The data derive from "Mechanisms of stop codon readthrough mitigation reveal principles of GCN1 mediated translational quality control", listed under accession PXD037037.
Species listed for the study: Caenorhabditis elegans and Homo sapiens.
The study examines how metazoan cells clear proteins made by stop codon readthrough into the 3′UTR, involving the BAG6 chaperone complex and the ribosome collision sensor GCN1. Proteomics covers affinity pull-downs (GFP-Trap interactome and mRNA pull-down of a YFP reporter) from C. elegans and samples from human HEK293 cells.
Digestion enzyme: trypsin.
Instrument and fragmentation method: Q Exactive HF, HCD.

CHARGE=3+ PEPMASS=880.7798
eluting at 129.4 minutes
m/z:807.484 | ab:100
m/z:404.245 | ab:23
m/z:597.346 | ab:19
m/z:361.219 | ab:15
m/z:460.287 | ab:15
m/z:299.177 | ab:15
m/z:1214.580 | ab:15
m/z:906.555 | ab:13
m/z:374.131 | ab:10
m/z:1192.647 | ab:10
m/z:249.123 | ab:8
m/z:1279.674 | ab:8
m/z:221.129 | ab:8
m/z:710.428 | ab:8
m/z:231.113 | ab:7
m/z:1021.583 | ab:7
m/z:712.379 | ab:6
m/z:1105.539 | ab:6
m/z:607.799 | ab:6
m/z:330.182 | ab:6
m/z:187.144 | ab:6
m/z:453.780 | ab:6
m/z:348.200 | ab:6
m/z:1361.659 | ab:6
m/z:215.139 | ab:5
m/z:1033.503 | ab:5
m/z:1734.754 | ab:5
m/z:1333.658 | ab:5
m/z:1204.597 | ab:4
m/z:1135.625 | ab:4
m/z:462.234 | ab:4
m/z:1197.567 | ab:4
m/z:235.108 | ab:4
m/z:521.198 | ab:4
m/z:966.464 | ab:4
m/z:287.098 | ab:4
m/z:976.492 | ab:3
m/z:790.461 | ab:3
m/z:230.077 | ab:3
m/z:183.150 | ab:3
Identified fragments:
| m/z | ion |
|---|---|
| 361.22 | y3 |
| 460.29 | y4 |
| 597.35 | y5 |
| 299.18 | y5++ |
| 710.43 | y6 |
| 807.48 | y7 |
| 404.25 | y7++ |
| 906.56 | y8 |
| 453.78 | y8++ |
| 1021.58 | y9 |
| 1135.63 | y10 |
| 1192.65 | y11 |
| 1279.67 | y12 |
| 1033.50 | y19++ |
| 249.12 | b2 |
| 462.23 | b4 |
| 712.38 | b6 |
| 1214.58 | b11 |
| 607.80 | b11++ |
| 1361.66 | b12 |
| 790.46 | y7-NH3 |
| 231.11 | b2-H2O |
| 330.18 | b3-H2O |
| 221.13 | a2 |
| 1333.66 | a12 |
| 230.08 | internal ND |
| 235.11 | internal FS |
| 287.10 | internal GND |
| 348.20 | internal PLH |
| 374.13 | internal SGND |
Matches: {"FTVNLHTNTADFSGNDVPLHVSVR": 0.99}
Modifications: none
Elemental formula: C116H178N34O37
Calculated monoisotopic mass: 2639.3092 Da
Error: +3.2 ppm
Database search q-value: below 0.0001
Species: Caenorhabditis elegans
Order not fixed by the main ion series: F1-T2, V3-N4, T7-D11, S22-R24